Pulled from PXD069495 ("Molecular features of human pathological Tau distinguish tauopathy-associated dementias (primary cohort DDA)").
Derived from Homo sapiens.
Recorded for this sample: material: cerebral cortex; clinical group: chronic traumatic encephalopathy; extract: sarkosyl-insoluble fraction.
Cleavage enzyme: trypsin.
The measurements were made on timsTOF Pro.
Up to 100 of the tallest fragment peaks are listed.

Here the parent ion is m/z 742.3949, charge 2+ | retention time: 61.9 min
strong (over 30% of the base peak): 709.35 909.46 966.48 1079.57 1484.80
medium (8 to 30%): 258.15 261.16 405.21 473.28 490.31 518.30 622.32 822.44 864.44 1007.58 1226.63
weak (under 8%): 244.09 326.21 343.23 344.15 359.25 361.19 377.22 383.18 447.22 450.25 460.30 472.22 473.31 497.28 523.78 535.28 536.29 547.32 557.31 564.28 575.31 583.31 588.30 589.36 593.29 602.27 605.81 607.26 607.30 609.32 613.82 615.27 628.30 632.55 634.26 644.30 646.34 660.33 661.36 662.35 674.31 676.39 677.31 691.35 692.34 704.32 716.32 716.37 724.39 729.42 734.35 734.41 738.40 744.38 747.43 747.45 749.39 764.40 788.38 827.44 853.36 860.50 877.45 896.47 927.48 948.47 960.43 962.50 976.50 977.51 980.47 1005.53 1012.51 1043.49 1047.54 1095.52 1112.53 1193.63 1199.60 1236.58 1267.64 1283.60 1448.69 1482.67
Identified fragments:
535.28 → y5
622.32 → y6
709.35 → y7
822.44 → y8
909.46 → y9
966.48 → y10
1079.57 → y11
1226.63 → y12
613.82 → y12^2+
258.15 → b3
405.21 → b4
518.30 → b5
575.31 → b6
662.35 → b7
948.47 → y10-H2O
661.36 → y13-H2O^2+
557.31 → b6-H2O
377.22 → a4
490.31 → a5
547.32 → a6
Rank 1: SGLFLGSISSSSSVR (prob. 99%)
PTMs: none; Formula: C63H106N18O23; Calculated monoisotopic mass: 1482.7678 Da; Matched intensity: 50%; Measured neutral mass: 1482.775 Da; Order not shown by the fragments: S1-L3, S11-R15